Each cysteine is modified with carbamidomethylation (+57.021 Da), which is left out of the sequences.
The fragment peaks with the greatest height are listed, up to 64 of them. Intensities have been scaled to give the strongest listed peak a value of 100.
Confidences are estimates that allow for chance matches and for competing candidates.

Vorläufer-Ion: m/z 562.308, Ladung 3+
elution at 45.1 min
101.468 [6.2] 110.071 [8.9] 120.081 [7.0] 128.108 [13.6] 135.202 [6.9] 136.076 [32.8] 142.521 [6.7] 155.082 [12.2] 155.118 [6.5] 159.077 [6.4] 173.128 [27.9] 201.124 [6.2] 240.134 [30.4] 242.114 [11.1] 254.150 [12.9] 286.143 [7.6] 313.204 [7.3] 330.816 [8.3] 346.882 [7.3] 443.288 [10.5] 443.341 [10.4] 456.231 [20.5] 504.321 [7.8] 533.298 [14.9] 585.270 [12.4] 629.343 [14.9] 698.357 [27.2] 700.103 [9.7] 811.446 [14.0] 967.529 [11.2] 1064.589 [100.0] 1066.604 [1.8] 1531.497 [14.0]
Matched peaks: y4 at 456.231, y5 +E at 585.270, y6 +L at 698.357, y7 +I at 811.446, y9 +GV at 967.529, y10 +P at 1064.589, b2 +VT at 201.124, b3-H2O at 240.134, a2 at 173.128, internal PG at 155.082, internal TG at 159.077, internal PGV at 254.150, immonium H at 110.071, immonium Y at 136.076
Proposed sequence: VTGTVYPGVILESHGR (90%)
Modifications: none; Calculated mass: 1683.8944 Da; Matched intensity: 65%; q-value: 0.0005; Source protein: Flagellar Assembly Protein A N-terminal region domain-containing protein (HMPREF9195_01537, A0AA87NLS8); Precursor neutral mass: 1683.902 Da; Residues the ladder does not order: V1-T2, G3-Y6, G8-V9, S13-R16

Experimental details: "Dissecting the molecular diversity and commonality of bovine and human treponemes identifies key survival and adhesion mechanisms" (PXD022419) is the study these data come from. Conditions of this sample: material: cell pellet. Digestion was done with trypsin. Instrument of acquisition: Q Exactive.